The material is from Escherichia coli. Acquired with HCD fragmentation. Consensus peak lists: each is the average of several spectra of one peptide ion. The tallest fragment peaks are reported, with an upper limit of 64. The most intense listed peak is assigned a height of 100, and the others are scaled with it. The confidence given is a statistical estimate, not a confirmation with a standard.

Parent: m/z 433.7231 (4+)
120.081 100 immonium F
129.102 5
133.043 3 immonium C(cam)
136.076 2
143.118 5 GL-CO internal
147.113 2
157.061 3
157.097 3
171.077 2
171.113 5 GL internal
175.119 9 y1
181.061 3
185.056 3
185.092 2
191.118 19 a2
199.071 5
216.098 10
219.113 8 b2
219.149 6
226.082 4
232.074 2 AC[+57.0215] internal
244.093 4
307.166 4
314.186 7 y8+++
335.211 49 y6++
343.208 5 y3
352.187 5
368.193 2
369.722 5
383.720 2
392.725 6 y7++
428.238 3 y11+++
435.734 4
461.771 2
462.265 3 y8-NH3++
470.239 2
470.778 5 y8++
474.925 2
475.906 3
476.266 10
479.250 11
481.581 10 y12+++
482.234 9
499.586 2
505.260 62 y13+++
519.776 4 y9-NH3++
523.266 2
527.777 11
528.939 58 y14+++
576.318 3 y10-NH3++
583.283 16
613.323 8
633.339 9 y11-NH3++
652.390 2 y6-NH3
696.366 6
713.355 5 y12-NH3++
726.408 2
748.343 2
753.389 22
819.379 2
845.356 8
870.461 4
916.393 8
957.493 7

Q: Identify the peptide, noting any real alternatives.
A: FAAC[+57.0215]NLDRN[+0.9840]GLRPAR
How sure: firm

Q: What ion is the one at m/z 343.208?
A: The identity of the m/z 343.208 peak is y3: the last 3 residues (PAR), charge 1+.

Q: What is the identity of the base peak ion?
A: The peak at m/z 120.081 comes from immonium F, that is, the immonium ion of phenylalanine.

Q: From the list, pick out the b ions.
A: b2.